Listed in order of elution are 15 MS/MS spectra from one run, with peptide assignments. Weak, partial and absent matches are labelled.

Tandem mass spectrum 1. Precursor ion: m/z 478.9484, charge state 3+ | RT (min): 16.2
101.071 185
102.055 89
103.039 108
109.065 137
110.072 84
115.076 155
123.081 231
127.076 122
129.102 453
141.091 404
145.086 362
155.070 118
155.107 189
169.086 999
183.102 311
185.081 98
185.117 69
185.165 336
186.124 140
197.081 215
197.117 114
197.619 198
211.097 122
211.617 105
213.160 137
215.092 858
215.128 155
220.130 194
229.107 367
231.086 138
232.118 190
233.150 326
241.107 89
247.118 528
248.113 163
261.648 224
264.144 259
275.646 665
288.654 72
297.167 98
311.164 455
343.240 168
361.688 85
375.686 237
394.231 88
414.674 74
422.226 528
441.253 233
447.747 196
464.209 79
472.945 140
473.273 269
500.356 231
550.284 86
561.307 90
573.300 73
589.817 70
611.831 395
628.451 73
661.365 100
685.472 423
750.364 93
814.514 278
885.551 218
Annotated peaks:
y4: 500.36
y5 +K: 628.45
y6 +G: 685.47
y6²⁺: 343.24
y7 +E: 814.51
y8 +A: 885.55
b4: 422.23
b4²⁺: 211.62
b5 +Q: 550.28
b5²⁺: 275.65
b6²⁺ +A: 311.16
b7 +E: 750.36
b7²⁺: 375.69
a4: 394.23
precursor-H2O³⁺: 472.95
precursor-NH3³⁺: 473.27
immonium Q: 101.07
immonium E: 102.06
immonium H: 110.07
Match: GRAHQAEGKVRLL (secure, 99%)
Molecular formula: C61H107N23O17
Monoisotopic mass: 1433.8215 Da
Error: +1.3 ppm
Bonds covered: 6 of 12
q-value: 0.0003
Protein's organism: Mus musculus

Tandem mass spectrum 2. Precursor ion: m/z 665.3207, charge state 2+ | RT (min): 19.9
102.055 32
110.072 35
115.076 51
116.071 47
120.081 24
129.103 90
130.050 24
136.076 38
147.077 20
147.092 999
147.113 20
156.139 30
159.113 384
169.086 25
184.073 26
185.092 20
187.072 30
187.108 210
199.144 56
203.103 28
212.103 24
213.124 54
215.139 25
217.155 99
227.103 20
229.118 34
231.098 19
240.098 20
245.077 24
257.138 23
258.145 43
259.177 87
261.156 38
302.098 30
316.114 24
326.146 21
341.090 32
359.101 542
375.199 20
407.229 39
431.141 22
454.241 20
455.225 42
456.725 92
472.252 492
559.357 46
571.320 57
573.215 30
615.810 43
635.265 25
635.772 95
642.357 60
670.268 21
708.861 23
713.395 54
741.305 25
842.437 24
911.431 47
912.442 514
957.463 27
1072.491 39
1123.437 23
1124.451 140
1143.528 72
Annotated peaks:
y1 +K: 147.11
y2 +N: 261.16
y3 +N: 375.20
y4 +P: 472.25
y5 +V: 571.32
y6 +A: 642.36
y7 +A: 713.40
y8 +E: 842.44
y9 +D: 957.46
y10 +D: 1072.49
y11 +A: 1143.53
b2 +SV: 187.11
b3 +A: 258.15
y1-H2O: 129.10
y4-H2O: 454.24
y4-NH3: 455.23
b7-H2O: 670.27
b8-H2O: 741.31
a2: 159.11
int(ADD): 302.10
int(DEA): 316.11
int(PNN): 326.15
int(ADDE): 431.14
immonium E: 102.06
Match: SVADDEAAVPNNK (secure, 99%)
Molecular formula: C54H88N16O23
Monoisotopic mass: 1328.6208 Da
Error: +4.5 ppm
Bonds covered: 11 of 12
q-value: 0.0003
Protein's organism: Mus musculus

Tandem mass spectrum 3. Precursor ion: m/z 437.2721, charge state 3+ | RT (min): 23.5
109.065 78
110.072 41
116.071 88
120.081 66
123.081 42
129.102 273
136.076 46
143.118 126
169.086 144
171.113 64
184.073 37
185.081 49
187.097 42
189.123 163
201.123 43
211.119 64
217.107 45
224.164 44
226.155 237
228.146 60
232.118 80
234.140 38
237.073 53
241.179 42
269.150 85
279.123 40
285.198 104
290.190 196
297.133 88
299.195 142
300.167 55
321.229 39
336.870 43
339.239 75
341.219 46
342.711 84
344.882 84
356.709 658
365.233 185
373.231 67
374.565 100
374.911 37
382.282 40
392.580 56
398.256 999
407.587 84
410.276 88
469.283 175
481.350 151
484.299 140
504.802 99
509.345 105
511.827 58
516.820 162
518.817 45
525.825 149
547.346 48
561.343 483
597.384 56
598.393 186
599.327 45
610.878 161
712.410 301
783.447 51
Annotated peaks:
y2 +VA: 189.12
y6: 598.39
b2 +AR: 228.15
b4 +QK: 484.30
b5 +L: 597.38
b5²⁺: 299.20
b6 +D: 712.41
b6²⁺: 356.71
b8²⁺ +PK: 469.28
b9²⁺ +I: 525.83
b10²⁺ +A: 561.34
b11²⁺ +V: 610.88
y2-H2O: 171.11
b2-NH3: 211.12
b4-NH3²⁺: 234.14
b5-H2O²⁺: 290.19
b9-H2O²⁺: 516.82
int(PK): 226.16
int(PKI): 339.24
int(PKIA): 410.28
int(PKIAV): 509.35
Match: ARQKLDPKIAVA (secure, 99%)
Molecular formula: C58H104N18O16
Monoisotopic mass: 1308.7878 Da
Error: +5.1 ppm
Bonds covered: 8 of 11
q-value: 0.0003
Protein's organism: Mus musculus

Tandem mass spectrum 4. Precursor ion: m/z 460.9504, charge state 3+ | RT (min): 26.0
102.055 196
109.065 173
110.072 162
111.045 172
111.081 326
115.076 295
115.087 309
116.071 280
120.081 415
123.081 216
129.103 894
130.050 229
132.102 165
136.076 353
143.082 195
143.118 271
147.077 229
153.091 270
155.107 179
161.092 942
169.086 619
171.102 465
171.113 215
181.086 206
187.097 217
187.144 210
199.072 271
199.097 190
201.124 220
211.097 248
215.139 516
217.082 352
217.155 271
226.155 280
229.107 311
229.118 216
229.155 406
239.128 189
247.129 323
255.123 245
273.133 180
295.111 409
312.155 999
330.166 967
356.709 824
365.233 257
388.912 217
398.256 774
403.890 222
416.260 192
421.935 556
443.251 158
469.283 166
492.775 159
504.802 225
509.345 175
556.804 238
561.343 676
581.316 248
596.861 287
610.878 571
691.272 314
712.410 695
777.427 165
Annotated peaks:
y2 +AA: 161.09
b6: 712.41
b6²⁺: 356.71
b8²⁺ +PK: 469.28
b10²⁺ +IA: 561.34
b11²⁺ +V: 610.88
y2-H2O: 143.08
Match: ARQKLDPKIAVAA (probable, 90%)
Molecular formula: C61H109N19O17
Monoisotopic mass: 1379.8249 Da
Error: +3.2 ppm
Bonds covered: 4 of 12
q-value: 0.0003
Protein's organism: Mus musculus

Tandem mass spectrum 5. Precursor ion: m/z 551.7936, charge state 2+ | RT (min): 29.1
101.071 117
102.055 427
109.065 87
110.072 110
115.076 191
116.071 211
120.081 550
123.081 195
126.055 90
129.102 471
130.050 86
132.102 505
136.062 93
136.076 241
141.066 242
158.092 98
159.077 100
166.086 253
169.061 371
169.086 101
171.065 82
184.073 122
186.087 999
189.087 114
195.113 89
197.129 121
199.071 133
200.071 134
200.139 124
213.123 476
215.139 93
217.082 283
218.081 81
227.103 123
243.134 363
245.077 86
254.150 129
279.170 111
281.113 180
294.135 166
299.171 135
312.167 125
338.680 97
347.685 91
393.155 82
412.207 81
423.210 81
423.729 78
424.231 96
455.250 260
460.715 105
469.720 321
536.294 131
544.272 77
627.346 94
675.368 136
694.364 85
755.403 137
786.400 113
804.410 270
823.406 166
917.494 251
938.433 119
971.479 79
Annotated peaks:
y1 +L: 132.10
y6: 675.37
y7 +E: 804.41
y8 +L: 917.49
b2 +AN: 186.09
b3 +L: 299.17
b6 +EKA: 627.35
b7 +Q: 755.40
b9 +SE: 971.48
y2-H2O: 243.13
y7-H2O: 786.40
b2-NH3: 169.06
a2: 158.09
immonium Q: 101.07
immonium E: 102.06
Match: ANLEKAQSEL (secure, 99%)
Molecular formula: C46H79N13O18
Monoisotopic mass: 1101.5666 Da
Error: +5.5 ppm
Bonds covered: 6 of 9
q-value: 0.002
Protein's organism: Mus musculus

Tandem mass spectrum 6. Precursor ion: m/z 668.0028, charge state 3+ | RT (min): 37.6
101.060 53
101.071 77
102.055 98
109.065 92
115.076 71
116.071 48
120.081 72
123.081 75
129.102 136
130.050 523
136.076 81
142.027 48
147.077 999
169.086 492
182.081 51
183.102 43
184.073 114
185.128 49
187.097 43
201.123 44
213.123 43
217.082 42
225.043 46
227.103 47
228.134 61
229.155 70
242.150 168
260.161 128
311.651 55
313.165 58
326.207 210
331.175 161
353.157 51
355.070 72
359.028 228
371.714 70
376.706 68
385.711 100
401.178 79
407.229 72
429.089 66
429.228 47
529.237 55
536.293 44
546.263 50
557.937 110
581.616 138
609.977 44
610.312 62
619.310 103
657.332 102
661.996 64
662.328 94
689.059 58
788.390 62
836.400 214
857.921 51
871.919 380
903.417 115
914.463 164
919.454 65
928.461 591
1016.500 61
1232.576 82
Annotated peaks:
y1 +Q: 147.08
y2 +L: 260.16
y7: 788.39
y8 +D: 903.42
y9 +L: 1016.50
y11 +SE: 1232.58
b3 +ERD: 401.18
b4 +Q: 529.24
b5 +K: 657.33
b6²⁺ +L: 385.71
b7²⁺ +S: 429.23
b14²⁺: 836.40
b15²⁺ +A: 871.92
b16²⁺ +L: 928.46
y1-NH3: 130.05
y2-H2O: 242.15
b6-H2O²⁺: 376.71
b16-H2O²⁺: 919.45
a1: 102.06
precursor-H2O³⁺: 662.00
precursor-NH3³⁺: 662.33
int(AL): 185.13
int(LS): 201.12
int(SE): 217.08
immonium Q: 101.07
Match: ERDQKLSELDDRADALQ (secure, 98%)
Molecular formula: C81H136N26O33
Monoisotopic mass: 2000.9763 Da
Error: +5.1 ppm
Bonds covered: 11 of 16
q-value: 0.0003

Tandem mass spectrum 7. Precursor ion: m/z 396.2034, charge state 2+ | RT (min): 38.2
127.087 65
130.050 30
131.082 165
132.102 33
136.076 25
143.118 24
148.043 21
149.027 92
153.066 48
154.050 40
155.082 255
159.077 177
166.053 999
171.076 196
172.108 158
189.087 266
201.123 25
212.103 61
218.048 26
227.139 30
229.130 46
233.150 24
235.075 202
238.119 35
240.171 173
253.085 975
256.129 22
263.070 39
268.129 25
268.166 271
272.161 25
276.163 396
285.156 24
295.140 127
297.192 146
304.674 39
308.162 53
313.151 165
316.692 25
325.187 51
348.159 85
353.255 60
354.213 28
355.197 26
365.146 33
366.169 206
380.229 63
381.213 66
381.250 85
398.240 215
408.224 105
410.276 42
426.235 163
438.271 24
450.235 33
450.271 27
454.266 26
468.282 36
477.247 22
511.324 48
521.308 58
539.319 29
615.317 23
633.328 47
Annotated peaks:
y1 +M(ox): 166.05
y2 +S: 253.09
y3 +L: 366.17
y6 +PGL: 633.33
b2 +TG: 159.08
b3 +P: 256.13
b4 +G: 313.15
b5 +L: 426.24
b6 +L: 539.32
y1-H2O: 148.04
y2-CH4SO: 189.09
y2-H2O: 235.08
y3-H2O: 348.16
y6-H2O: 615.32
b3-H2O: 238.12
b4-H2O: 295.14
b5-H2O: 408.22
b6-H2O: 521.31
a2: 131.08
a4: 285.16
a5: 398.24
a6: 511.32
int(GP-CO): 127.09
int(GP): 155.08
int(LS): 201.12
int(GPG): 212.10
int(PGL): 268.17
int(GPGL): 325.19
int(PGLL): 381.25
int(PGLLS): 468.28
Match: TGPGLLSM(ox) (uncertain, 50%); TGPGILSM(ox) (uncertain, 50%)
These differ only by I and L, which have the same mass.

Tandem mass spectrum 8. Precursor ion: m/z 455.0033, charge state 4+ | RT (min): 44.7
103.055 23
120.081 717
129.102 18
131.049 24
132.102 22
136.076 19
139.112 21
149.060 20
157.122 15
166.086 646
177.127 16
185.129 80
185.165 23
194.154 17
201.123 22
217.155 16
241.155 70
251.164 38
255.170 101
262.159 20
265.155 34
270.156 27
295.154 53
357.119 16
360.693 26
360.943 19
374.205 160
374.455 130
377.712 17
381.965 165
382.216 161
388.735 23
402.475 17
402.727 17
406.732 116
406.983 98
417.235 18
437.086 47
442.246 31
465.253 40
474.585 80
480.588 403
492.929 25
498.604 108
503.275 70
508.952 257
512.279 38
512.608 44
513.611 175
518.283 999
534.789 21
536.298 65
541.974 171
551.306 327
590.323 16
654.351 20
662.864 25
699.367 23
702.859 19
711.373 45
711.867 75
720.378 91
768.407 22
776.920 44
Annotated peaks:
y1 +F: 166.09
y2 +V: 265.16
b2 +(ac)-AR: 270.16
b4²⁺ +PR: 262.16
b6²⁺ +PR: 388.74
b8²⁺ +EY: 534.79
b11²⁺ +KAG: 662.86
b11³⁺: 442.25
b12²⁺ +D: 720.38
b12³⁺: 480.59
b13²⁺ +L: 776.92
b13³⁺: 518.28
b14³⁺ +V: 551.31
b9-NH3²⁺: 590.32
b11-NH3²⁺: 654.35
b12-H2O²⁺: 711.37
b12-NH3²⁺: 711.87
b13-NH3²⁺: 768.41
immonium F: 120.08
immonium Y: 136.08
Match: (ac)-ARPRPREYKAGDLVF (secure, 99%)
Molecular formula: C82H129N25O22
Monoisotopic mass: 1815.9744 Da
Error: +5.3 ppm
Bonds covered: 8 of 14
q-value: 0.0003
Protein's organism: Mus musculus

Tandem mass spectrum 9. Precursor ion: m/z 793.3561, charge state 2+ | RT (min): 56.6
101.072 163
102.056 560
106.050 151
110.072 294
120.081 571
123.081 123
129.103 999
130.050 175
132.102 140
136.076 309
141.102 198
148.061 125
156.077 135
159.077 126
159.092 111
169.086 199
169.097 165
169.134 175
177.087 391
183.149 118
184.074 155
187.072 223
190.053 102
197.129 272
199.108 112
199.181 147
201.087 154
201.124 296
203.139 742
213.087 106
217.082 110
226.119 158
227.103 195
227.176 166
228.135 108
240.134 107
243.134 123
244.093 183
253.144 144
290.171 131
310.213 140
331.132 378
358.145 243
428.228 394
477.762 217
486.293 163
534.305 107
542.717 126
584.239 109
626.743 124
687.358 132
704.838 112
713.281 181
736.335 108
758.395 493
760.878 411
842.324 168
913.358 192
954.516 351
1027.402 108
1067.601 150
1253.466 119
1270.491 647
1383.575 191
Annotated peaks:
y2 +LA: 203.14
b3 +PME: 358.15
b5 +PE: 584.24
b6 +E: 713.28
b7 +E: 842.32
b8 +A: 913.36
b9 +N: 1027.40
b12 +GGE: 1270.49
b13 +I: 1383.58
b12-NH3: 1253.47
immonium E: 102.06
Match: PMEPEEEANGGEILA (secure, 99%)
Molecular formula: C66H104N16O27S
Monoisotopic mass: 1584.6978 Da
Error: -0.1 ppm
Bonds covered: 8 of 14
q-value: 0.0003
Protein's organism: Mus musculus

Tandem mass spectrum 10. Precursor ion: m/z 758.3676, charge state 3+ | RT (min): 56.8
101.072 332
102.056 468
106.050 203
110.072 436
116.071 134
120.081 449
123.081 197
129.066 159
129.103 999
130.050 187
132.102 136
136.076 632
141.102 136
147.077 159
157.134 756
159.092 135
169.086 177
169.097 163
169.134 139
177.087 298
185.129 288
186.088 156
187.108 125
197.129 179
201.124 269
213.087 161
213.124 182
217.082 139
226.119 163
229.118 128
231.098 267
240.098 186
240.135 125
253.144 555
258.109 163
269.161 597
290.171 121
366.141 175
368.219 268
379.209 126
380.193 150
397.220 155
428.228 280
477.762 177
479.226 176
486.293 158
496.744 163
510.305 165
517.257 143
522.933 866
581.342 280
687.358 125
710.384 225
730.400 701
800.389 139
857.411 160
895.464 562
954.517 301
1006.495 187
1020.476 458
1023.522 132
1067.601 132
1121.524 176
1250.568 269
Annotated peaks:
y1 +L: 132.10
y2 +H: 269.16
y3 +Q: 397.22
y4 +L: 510.31
y5 +A: 581.34
y6 +E: 710.38
y8 +GQ: 895.46
y9 +Q: 1023.52
b2 +AI: 185.13
b7: 800.39
b8 +G: 857.41
b9 +Y: 1020.48
b10 +T: 1121.52
b11 +E: 1250.57
y3-H2O: 379.21
y3-NH3: 380.19
y9-NH3: 1006.50
a2: 157.13
immonium Q: 101.07
immonium E: 102.06
immonium H: 110.07
immonium Y: 136.08
Match: AITQRDDGYTEQGQEALQHL (secure, 99%)
Molecular formula: C95H149N29O36
Monoisotopic mass: 2272.0720 Da
Error: +3.9 ppm
Bonds covered: 13 of 19
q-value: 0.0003
Protein's organism: Mus musculus

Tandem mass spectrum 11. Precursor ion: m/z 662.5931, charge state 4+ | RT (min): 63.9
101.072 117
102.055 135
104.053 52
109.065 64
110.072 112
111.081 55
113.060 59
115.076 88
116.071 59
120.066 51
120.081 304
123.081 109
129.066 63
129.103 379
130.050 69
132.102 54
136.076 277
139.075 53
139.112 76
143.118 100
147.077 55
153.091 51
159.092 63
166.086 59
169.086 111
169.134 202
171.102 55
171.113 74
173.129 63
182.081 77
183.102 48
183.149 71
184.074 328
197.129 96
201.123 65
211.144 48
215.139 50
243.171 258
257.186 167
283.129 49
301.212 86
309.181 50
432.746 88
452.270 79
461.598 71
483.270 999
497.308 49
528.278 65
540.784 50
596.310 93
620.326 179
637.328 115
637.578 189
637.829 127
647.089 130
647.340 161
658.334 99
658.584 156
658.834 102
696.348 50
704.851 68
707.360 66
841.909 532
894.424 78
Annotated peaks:
y1 +T: 120.07
y5: 696.35
y7²⁺ +LR: 483.27
y8²⁺ +D: 540.78
y11²⁺ +AQE: 704.85
y18³⁺: 707.36
b4: 528.28
b11²⁺: 620.33
b15²⁺: 841.91
y1-H2O: 102.06
precursor-NH3⁴⁺: 658.33
immonium Q: 101.07
immonium F: 120.08
immonium W: 159.09
precursor-NH3⁴⁺ isotope: 658.58
precursor-NH3⁴⁺ 2nd isotope: 658.83
Match: RELEQAIRGADAQEDLRWFRST (probable, 90%)
Molecular formula: C113H179N37O37
Monoisotopic mass: 2646.3263 Da
Error: +6.4 ppm
Bonds covered: 6 of 21
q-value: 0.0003
Protein's organism: Mus musculus

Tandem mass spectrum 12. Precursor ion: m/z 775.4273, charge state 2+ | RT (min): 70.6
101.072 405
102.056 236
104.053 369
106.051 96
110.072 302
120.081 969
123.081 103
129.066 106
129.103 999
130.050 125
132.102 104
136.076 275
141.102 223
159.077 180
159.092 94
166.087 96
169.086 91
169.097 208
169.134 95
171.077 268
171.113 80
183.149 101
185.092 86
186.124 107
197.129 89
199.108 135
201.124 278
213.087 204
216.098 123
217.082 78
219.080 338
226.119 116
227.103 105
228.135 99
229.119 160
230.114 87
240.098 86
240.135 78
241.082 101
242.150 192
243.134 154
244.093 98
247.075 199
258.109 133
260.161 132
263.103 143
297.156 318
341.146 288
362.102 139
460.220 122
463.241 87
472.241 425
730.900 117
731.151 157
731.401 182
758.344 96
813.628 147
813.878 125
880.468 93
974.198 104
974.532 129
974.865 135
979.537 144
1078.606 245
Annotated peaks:
y1 +L: 132.10
y2 +Q: 260.16
y4 +PD: 472.24
b2 +PA: 169.10
b3 +Q: 297.16
b4 +Y: 460.22
b8: 880.47
b9 +V: 979.54
b10 +V: 1078.61
y2-H2O: 242.15
y2-NH3: 243.13
a2: 141.10
int(PDQ): 341.15
immonium Q: 101.07
immonium H: 110.07
immonium Y: 136.08
Match: PAQYIAVHVVPDQL (secure, 99%)
Molecular formula: C72H112N18O20
Monoisotopic mass: 1548.8300 Da
Error: +6.5 ppm
Bonds covered: 8 of 13
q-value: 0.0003
Protein's organism: Mus musculus

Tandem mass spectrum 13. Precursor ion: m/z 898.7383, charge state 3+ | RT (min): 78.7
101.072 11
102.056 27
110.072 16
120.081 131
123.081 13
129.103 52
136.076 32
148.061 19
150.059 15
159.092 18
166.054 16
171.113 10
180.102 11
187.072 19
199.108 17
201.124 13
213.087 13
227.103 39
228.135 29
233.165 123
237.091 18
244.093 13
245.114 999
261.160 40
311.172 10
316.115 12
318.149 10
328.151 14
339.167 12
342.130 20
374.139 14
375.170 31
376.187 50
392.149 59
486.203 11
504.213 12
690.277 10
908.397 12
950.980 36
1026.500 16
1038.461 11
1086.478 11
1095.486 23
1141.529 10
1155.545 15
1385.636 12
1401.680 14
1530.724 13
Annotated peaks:
y1 +E: 148.06
y2 +P: 245.11
y3 +M(ox): 392.15
b2 +FI: 261.16
b3 +D: 376.19
b11: 1401.68
b12 +E: 1530.72
b17²⁺: 1038.46
b19²⁺ +GG: 1095.49
y2-H2O: 227.10
y3-CH4SO: 328.15
y3-H2O: 374.14
b19-H2O²⁺: 1086.48
a2: 233.17
int(GL): 171.11
int(EG): 187.07
int(DP): 213.09
int(GGL): 228.14
int(EGG): 244.09
int(EGE): 316.12
int(GLM(ox)): 318.15
int(DPE): 342.13
int(GGLM(ox)): 375.17
immonium Q: 101.07
immonium E: 102.06
immonium F: 120.08
immonium W: 159.09
Match: FIDPELQRSWEETEGEEGGLM(ox)PE (probable, 90%)
Molecular formula: C116H172N28O44S
Monoisotopic mass: 2693.1803 Da
Error: +4.7 ppm
Bonds covered: 9 of 22
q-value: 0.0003
Protein's organism: Mus musculus

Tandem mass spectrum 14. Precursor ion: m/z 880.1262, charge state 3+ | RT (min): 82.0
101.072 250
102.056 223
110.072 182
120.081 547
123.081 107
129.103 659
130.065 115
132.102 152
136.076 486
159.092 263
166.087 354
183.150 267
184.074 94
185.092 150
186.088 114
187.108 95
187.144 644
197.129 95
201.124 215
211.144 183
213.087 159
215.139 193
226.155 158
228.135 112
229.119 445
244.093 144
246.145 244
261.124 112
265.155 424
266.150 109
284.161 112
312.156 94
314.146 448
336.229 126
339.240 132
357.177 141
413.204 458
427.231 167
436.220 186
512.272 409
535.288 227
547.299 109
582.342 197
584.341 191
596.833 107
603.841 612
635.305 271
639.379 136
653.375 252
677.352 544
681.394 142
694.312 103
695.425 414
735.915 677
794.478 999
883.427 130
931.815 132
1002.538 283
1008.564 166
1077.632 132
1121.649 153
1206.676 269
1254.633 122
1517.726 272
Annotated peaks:
y1 +L: 132.10
y2 +N: 246.15
y5 +PYE: 635.31
y13: 1517.73
b2 +AN: 186.09
b3 +Q: 314.15
b4 +I: 427.23
b9: 1008.56
b10 +I: 1121.65
b18²⁺: 1002.54
y2-H2O: 228.14
y2-NH3: 229.12
y3-H2O: 357.18
int(PDV): 312.16
int(IPK): 339.24
int(PKVAW): 582.34
int(PKVAWI): 695.43
immonium Q: 101.07
immonium E: 102.06
immonium Y: 136.08
immonium W: 159.09
Match: ANQIPKVAWIPDVESRQAPYENL (probable, 90%)
Molecular formula: C119H184N32O36
Monoisotopic mass: 2637.3551 Da
Error: +0.6 ppm
Bonds covered: 8 of 22
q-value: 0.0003
Protein's organism: Mus musculus

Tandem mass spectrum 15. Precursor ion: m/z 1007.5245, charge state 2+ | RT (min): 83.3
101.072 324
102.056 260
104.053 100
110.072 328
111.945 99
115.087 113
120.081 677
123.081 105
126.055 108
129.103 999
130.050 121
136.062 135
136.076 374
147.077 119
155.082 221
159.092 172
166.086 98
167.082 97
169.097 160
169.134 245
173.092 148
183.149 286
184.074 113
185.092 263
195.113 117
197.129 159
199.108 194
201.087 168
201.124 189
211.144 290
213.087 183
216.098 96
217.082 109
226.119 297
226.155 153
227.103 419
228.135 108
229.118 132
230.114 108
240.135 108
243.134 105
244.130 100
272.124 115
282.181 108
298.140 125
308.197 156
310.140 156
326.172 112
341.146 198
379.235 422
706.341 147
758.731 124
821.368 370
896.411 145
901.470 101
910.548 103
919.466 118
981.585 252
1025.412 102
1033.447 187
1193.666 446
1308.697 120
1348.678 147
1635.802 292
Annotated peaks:
y9: 910.55
y10 +A: 981.59
y12 +PD: 1193.67
y13 +D: 1308.70
y16 +PDD: 1635.80
b2 +PP: 195.11
b3 +L: 308.20
b4 +A: 379.24
b7 +PDD: 706.34
b8 +D: 821.37
b10 +PD: 1033.45
int(APA): 240.14
int(PLA): 282.18
immonium Q: 101.07
Match: PPLAPDDDPDAPAAQLARAL (probable, 90%)
Molecular formula: C88H140N24O30
Monoisotopic mass: 2013.0167 Da
Error: +8.8 ppm
Bonds covered: 7 of 19
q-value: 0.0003
Protein's organism: Mus musculus

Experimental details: This sample is of Mus musculus origin. Experimental condition: material: brain; strain: C57BL/KS; genotype: Lepr db/+; health: lean control; time: age 15 weeks. The samples were not digested with a protease. Fragmentation was carried out by HCD.